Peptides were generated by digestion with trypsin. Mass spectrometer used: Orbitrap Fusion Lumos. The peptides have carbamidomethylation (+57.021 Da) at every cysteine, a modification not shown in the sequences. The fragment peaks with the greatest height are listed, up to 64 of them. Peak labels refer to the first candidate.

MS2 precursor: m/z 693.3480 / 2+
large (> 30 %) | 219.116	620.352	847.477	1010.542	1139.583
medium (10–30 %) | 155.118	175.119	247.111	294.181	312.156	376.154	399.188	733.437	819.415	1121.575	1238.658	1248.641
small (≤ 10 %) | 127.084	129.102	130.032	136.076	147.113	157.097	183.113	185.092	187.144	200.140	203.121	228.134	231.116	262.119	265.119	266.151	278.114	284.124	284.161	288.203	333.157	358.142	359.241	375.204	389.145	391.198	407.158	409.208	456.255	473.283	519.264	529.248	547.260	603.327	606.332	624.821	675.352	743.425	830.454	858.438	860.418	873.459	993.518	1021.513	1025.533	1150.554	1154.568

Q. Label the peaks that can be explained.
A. 175.119 [y1+ +R]; 288.203 [y2+ +I]; 359.241 [y3+ +A]; 473.283 [y4+ +N]; 620.352 [y5+ +F]; 733.437 [y6+ +I]; 847.477 [y7+ +N]; 1010.542 [y8+ +Y]; 1139.583 [y9+ +E]; 1238.658 [y10+ +V]; 247.111 [b2+ +M[+15.9949]V]; 376.154 [b3+ +E]; 456.255 [y4-NH3+]; 603.327 [y5-NH3+]; 830.454 [y7-NH3+]; 993.518 [y8-NH3+]; 1121.575 [y9-H2O+]; 183.113 [b2-CH4SO+]; 312.156 [b3-CH4SO+]; 358.142 [b3-H2O+]; 219.116 [a2+]; 200.140 [internal NI-CO]; 228.134 [internal NI]; 262.119 [internal FN]; 278.114 [internal YN]; 333.157 [internal FNA]; 375.204 [internal NIF]; 389.145 [internal EYN-H2O]; 391.198 [internal YNI]; 407.158 [internal EYN]; 136.076 [immonium Y]

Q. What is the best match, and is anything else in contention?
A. M[+15.9949]VEYNIFNAIR (prob. 99%)